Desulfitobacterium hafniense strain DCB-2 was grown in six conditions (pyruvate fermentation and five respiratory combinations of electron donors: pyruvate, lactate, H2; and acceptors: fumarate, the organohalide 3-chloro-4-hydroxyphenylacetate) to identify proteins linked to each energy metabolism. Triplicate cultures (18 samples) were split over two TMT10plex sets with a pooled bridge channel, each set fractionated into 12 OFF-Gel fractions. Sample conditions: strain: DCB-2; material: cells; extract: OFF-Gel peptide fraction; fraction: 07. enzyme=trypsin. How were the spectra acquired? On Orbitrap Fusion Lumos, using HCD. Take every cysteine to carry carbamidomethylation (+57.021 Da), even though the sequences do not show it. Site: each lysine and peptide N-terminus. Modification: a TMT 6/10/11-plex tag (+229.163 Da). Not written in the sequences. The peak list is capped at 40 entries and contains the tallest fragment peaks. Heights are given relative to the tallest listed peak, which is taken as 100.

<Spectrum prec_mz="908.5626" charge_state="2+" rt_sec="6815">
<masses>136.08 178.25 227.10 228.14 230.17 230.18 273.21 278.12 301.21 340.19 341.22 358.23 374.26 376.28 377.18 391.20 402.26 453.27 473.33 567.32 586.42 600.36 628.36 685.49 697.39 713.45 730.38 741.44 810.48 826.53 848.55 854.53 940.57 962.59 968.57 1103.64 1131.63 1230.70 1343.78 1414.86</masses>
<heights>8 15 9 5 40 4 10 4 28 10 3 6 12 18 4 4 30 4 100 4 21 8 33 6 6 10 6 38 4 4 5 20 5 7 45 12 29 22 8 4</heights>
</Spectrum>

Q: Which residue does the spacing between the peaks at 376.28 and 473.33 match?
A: The spacing of 97.05 matches proline (P), whose residue mass is 97.05.

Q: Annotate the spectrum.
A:
* 136.08 = imm. Y
* 227.10 = internal-PE
* 228.14 = internal-LN
* 230.17 = whole tag
* 273.21 = a1
* 278.12 = internal-NY
* 301.21 = b1
* 340.19 = internal-PEL
* 341.22 = internal-LLN
* 374.26 = a2
* 376.28 = y1
* 377.18 = internal-NYV
* 391.20 = internal-LNY
* 402.26 = b2
* 453.27 = internal-PELL
* 473.33 = y2
* 567.32 = internal-PELLN
* 586.42 = y3
* 600.36 = a4
* 628.36 = b4
* 685.49 = y4
* 713.45 = a5
* 730.38 = internal-PELLNY
* 741.44 = b5
* 826.53 = a6
* 848.55 = y5
* 854.53 = b6
* 940.57 = a7
* 962.59 = y6
* 968.57 = b7
* 1103.64 = a8
* 1131.63 = b8
* 1230.70 = b9
* 1343.78 = b10
* 1414.86 = y10

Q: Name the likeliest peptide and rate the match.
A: ATPELLNYVLPK
Chance of being right: 99%

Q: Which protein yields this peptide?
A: Riboflavin synthase (Dhaf_2809, B8FXB4), residues 124 to 135.

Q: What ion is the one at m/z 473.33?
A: At m/z 473.33 the ion is y2, which denotes the last 2 residues (PK), charge 1+.

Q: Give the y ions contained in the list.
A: y1, y2, y3, y4, y5, y6 and y10.

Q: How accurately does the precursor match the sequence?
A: Since the calculated m/z is 908.5529, the error works out to +10.7 ppm.